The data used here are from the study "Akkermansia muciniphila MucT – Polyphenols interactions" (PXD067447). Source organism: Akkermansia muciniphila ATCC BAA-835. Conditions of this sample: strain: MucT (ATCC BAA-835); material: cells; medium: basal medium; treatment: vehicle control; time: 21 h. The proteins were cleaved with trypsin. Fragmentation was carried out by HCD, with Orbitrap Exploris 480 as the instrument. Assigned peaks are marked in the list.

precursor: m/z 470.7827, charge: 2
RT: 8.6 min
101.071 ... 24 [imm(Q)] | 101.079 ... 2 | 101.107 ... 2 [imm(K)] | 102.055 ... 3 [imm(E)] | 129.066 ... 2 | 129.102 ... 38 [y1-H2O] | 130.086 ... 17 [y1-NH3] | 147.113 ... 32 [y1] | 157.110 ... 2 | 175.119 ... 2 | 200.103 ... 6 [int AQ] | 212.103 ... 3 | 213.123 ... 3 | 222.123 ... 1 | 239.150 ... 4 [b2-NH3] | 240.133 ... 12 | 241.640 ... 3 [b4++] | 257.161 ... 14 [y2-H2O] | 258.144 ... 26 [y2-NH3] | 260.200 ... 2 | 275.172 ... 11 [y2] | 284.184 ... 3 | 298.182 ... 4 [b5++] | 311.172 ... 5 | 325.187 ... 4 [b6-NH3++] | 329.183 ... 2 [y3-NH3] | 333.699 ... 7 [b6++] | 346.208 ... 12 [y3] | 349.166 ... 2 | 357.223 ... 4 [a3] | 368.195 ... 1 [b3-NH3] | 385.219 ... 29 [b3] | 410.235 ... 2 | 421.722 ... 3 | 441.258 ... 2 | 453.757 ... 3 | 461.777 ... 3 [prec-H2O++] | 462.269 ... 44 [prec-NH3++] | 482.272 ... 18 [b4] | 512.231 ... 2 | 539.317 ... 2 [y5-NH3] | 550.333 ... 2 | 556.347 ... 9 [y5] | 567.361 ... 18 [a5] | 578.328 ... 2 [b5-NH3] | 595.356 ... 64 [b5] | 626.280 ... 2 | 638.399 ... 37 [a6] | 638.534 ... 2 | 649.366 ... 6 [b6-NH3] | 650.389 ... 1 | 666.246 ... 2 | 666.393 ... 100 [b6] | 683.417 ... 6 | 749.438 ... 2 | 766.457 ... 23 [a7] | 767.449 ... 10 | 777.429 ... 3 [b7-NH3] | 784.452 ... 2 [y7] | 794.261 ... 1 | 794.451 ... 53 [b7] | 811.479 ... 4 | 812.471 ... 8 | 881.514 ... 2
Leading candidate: RVEPLAQK (0.99)
Theoretical neutral mass: 939.5502 Da; Mass error: +0.7 ppm; Explained intensity: 87%; Bond coverage: 6 of 7; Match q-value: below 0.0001; From protein: DUF4398 domain-containing protein (Amuc_1904, B2UNK2)